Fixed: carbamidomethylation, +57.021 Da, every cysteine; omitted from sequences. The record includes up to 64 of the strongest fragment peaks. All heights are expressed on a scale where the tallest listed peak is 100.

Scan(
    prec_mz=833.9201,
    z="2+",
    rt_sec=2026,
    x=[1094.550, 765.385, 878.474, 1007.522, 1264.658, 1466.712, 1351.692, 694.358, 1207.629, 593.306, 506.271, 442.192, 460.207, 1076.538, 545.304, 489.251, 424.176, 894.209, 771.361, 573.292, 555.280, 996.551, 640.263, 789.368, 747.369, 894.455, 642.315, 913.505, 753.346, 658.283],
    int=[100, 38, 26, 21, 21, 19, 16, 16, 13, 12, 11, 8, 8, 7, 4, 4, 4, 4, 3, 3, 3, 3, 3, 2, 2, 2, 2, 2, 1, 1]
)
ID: SLDSGISEIATSPSFR (high)
Molecular formula: C71H115N19O27
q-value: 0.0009
Measured neutral mass: 1665.826 Da
Stretches of unproven order: S1-L2, P13-R16
Annotation:
506.271: y4
593.306: y5
694.358: y6
765.385: y7
878.474: y8
1007.522: y9
1094.550: y10
1207.629: y11
1264.658: y12
1351.692: y13
1466.712: y14
460.207: b5
573.292: b6
789.368: b8
489.251: y4-NH3
747.369: y7-H2O
1076.538: y10-H2O
442.192: b5-H2O
555.280: b6-H2O
642.315: b7-H2O
771.361: b8-H2O

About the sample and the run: The sample material stems from Arabidopsis thaliana. Strep-Tactin XT affinity purification, SDS-PAGE, 6 gel slices per lane, in-gel trypsin digestion, nanoLC C18 100 min gradient, Q Exactive data-dependent MS/MS. Experimental condition: material: rosette leaf, StrepTactin affinity eluate. The protein sample was treated with trypsin for digestion. Spectrometer: Q Exactive.